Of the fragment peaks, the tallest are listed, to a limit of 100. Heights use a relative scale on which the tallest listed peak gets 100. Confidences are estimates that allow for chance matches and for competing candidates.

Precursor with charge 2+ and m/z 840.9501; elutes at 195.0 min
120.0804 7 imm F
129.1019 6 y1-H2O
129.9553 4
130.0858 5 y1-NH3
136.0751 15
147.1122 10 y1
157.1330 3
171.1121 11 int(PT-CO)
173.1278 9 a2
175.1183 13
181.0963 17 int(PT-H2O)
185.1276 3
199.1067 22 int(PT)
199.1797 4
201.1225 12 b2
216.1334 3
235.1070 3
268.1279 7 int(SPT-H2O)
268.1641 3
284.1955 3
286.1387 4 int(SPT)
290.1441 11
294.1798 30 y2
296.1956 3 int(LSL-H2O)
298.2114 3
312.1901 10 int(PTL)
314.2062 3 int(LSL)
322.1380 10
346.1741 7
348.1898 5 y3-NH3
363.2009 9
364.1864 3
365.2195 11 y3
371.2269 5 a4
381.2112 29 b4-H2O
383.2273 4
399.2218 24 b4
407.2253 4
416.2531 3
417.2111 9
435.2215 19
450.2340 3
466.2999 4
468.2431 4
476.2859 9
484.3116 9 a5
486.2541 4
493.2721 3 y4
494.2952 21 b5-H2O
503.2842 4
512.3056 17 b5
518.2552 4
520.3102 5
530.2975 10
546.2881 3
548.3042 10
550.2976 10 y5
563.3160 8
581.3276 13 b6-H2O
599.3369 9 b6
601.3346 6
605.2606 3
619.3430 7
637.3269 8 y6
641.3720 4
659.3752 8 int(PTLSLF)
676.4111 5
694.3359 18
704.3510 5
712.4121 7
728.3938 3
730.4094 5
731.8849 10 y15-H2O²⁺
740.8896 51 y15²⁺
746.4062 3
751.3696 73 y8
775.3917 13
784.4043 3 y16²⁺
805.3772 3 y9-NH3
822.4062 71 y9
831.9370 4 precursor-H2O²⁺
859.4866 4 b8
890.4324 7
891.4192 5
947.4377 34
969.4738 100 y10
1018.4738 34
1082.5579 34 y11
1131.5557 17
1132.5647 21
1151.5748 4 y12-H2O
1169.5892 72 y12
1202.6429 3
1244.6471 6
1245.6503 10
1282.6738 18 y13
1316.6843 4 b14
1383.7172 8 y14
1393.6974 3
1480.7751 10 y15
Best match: LSPTLSLFAGGSGQAFK
Conf.: 99%
Monoisotopic mass: 1679.8883 Da
Matched intensity: 65%
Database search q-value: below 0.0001
Precursor neutral mass: 1679.886 Da

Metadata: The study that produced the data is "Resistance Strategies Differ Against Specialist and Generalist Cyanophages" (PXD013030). The sample: organism: Synechococcus; treatment: cyanophage infection. Digest: trypsin. Instrument: Q Exactive, HCD.